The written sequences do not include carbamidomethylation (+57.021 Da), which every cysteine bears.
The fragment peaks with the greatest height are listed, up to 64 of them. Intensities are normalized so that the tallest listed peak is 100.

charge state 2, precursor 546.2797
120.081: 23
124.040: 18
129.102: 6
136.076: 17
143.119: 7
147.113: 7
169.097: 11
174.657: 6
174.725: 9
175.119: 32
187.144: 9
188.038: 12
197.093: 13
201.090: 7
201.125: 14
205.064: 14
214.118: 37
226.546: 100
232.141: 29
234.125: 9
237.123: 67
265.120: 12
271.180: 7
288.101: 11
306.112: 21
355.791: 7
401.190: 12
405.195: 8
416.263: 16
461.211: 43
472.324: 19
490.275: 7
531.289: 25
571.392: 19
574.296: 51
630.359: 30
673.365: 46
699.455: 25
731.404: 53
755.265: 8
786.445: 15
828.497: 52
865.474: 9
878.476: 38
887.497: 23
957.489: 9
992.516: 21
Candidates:
1) GM[+15.9949]TLVIGGDGR 0.99
Modified residues: oxidation on M2
Molecular formula: C44H78N14O16S
Theoretical neutral mass: 1090.5441 Da
Precursor error: +0.7 ppm
Explained intensity: 29%
Bonds covered: 7 of 10
Source protein: phosphoglucomutase (alpha-D-glucose-1,6-bisphosphate-dependent) (FOMPIDRAFT_1022996, S8EFE5)
Neutral mass: 1090.545 Da
Marked peaks: y1 (175.119), y2 (232.141), y5 (461.211), y6 (574.296), y7 (673.365), y8 (786.445), y9 (887.497), b2 (205.064), b3 (306.112), b3-H2O (288.101), b4-H2O (401.190)
Likely co-fragmented peptide: VNFTVDQIR, 2+, precursor 546.30. Ions: b2 (214.118), y3 (416.263), y4 (531.289), y5 (630.359), y6 (731.404), y7 (878.476), y8 (992.516)

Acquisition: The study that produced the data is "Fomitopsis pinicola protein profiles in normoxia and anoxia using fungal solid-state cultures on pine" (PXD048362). Species sampled: Fomitopsis pinicola. Cleavage enzyme: trypsin. The instrument was Orbitrap Exploris 480.